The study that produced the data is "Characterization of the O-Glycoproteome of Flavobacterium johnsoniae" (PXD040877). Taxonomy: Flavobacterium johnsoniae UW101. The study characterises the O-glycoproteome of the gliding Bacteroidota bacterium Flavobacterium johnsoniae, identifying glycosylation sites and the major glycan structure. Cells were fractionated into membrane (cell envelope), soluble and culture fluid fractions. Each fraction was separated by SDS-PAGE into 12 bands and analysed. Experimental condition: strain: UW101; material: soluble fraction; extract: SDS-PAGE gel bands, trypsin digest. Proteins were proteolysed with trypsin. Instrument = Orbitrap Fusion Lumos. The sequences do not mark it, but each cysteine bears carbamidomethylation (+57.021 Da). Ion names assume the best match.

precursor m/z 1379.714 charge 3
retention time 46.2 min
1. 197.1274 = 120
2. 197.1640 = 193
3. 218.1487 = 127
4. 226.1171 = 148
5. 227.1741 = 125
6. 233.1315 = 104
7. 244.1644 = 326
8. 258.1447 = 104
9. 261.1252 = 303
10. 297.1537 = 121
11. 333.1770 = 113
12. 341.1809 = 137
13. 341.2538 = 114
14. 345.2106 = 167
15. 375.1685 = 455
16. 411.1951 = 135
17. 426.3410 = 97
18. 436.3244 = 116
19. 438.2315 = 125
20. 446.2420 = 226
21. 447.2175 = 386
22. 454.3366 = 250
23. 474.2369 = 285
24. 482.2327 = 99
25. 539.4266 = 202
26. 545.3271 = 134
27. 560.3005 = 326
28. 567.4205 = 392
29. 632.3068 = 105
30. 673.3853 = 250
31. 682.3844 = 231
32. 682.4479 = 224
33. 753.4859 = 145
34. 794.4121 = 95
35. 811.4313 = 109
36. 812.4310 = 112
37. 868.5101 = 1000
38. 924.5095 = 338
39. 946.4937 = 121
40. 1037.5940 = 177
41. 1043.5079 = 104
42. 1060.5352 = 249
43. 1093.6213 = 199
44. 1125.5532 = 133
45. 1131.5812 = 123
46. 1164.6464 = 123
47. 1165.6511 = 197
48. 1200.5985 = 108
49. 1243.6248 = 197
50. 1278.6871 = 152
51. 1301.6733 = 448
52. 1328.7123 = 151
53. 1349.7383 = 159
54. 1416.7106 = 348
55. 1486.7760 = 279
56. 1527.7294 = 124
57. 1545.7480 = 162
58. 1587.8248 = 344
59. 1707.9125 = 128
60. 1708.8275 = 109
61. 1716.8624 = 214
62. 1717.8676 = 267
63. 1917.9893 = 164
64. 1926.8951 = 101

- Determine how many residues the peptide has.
  Its length is 39 residues.

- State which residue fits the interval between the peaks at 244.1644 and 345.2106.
  The peaks are 101.0462 apart, matching threonine (T) with residue mass 101.0477.

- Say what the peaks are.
  244.16 = y2 +PK | 345.21 = y3 +T | 545.33 = y5 +TV | 682.38 = y6 +H | 811.43 = y7 +E | 924.51 = y8 +L | 1037.59 = y9 +I | 1165.65 = y10 +Q | 1328.71 = y11 +Y | 1486.78 = y13 +GT | 1587.82 = y14 +T | 794.41 = y14²⁺ | 1716.86 = y15 +E | 341.25 = b3 +KVL | 454.34 = b4 +L | 567.42 = b5 +I | 682.45 = b6 +D | 753.49 = b7 +A | 868.51 = b8 +D | 1093.62 = b10 +PQ | 1164.65 = b11 +A | 1278.69 = b12 +N | 1349.74 = b13 +A | 1707.91 = b17 | 333.18 = y6-NH3²⁺ | 436.32 = b4-H2O | 426.34 = a4 | 539.43 = a5 | 226.12 = int. PQ | 227.17 = int. LL | 258.14 = int. SGL | 297.15 = int. PQA | 411.20 = int. PQAN | 482.23 = int. PQANA | 812.43 = y7 13C | 1717.87 = y15 13C

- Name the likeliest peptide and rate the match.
  KVLLIDADPQANATSGLGIDVETVETGTYQILEHTVTPK 99%

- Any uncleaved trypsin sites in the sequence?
  The number of missed sites is 1: after K1.

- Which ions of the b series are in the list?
  b3, b4, b5, b6, b7, b8, b10, b11, b12, b13 and b17.